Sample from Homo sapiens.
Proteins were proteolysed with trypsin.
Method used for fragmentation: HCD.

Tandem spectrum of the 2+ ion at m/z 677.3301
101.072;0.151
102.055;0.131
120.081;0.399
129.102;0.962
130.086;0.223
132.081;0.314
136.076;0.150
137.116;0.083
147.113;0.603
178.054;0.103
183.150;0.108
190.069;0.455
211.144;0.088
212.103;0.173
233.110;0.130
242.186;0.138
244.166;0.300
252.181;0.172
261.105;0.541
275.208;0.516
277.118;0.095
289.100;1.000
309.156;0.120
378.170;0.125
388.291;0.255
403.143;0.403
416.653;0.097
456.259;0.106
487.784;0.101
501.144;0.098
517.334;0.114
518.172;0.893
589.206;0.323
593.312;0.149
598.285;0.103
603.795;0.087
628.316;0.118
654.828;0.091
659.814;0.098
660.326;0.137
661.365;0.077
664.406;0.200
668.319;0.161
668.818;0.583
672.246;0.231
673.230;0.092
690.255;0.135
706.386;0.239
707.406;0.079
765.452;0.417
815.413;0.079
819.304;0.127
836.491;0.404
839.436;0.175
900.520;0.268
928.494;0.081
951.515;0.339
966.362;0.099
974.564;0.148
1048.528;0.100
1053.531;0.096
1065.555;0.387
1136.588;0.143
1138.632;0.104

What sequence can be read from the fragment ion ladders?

For precursor m/z 677.3301 and charge 2+: neutral mass 1352.646 Da.

The y series is read from the C-terminus and starts from water plus a proton (19.018):
y1 147.113: +128.095 = K
y2 275.208: +128.095 = K
y3 388.291: +113.083 = L/I
y4 517.334: +129.043 = E
y5 664.406: +147.072 = F
y6 765.452: +101.046 = T
y7 836.491: +71.039 = A
y8 951.515: +115.024 = D
y9 1065.555: +114.040 = N
Subtract the last y ion from the whole peptide (MH+): 288.10 = possibly C(+57.02) + Q

The steps fix {288.10}NDATFELKK, where a mass stands for residues that they leave open. Each L may be isoleucine.

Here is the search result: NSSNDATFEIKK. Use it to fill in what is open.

- NSS: calculated 288.107, observed 288.10
Its calculated mass is 1352.657 Da, and the precursor gives 1352.646.

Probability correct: 0.90
Interpreted peaks:
m/z 147.11: y1
m/z 275.21: y2
m/z 388.29: y3
m/z 517.33: y4
m/z 664.41: y5
m/z 765.45: y6
m/z 836.49: y7
m/z 951.52: y8
m/z 1065.56: y9
m/z 129.10: y1-H2O
m/z 130.09: y1-NH3
m/z 1048.53: y9-NH3
m/z 668.82: prec-NH3++
m/z 102.06: immonium E
m/z 120.08: immonium F